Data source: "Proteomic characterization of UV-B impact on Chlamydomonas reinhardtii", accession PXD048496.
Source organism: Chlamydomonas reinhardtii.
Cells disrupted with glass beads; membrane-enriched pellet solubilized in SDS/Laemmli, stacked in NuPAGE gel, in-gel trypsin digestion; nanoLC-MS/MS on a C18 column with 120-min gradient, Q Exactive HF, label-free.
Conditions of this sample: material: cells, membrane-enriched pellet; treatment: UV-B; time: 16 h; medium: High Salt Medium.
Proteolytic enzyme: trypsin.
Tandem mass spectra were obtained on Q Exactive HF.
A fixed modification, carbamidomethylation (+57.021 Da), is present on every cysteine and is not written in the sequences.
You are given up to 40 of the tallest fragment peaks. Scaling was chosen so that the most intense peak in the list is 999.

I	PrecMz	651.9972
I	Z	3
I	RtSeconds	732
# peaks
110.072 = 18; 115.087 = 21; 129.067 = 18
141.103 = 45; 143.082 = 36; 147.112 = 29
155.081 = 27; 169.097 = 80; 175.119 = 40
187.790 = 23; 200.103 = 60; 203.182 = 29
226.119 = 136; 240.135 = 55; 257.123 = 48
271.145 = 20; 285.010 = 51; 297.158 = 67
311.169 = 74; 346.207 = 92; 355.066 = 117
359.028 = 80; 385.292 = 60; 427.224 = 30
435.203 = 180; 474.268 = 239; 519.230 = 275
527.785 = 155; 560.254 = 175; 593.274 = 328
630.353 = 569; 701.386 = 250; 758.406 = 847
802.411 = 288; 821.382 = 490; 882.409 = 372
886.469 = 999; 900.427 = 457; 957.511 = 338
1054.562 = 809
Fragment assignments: 147.112 is y(1) +K, 346.207 is y(4) +AGA, 474.268 is y(6) +GA, 630.353 is y(8) +GV, 701.386 is y(9) +A, 758.406 is y(10) +G, 886.469 is y(12) +GA, 957.511 is y(13) +A, 1054.562 is y(14) +P, 527.785 is y(14)^2, 143.082 is b(2) +AA, 200.103 is b(3) +G, 271.145 is b(4) +A, 900.427 is b(13), 882.409 is b(13)-H2O, 115.087 is a(2), 129.067 is AG internal, 141.103 is AP-CO internal, 169.097 is AP internal, 226.119 is PAG internal, 240.135 is AAP internal, 257.123 is GAAG internal, 297.158 is APAG internal, 311.169 is AAAP internal
Best match: AAGAAGSSGGAAAPAGAGAGVGAAGAK, probable
PTMs: none | Calculated monoisotopic mass: 1952.9664 Da | Share of listed intensity explained: 72% | Cleavages seen: 12 of 26 | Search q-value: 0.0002 | Protein: THO complex subunit 2 (CHLRE_12g507700v5, A0A2K3D2S9) | Order not shown by the fragments: A5-A13, G16-A17, G20-V21, G22-A23, A24-A26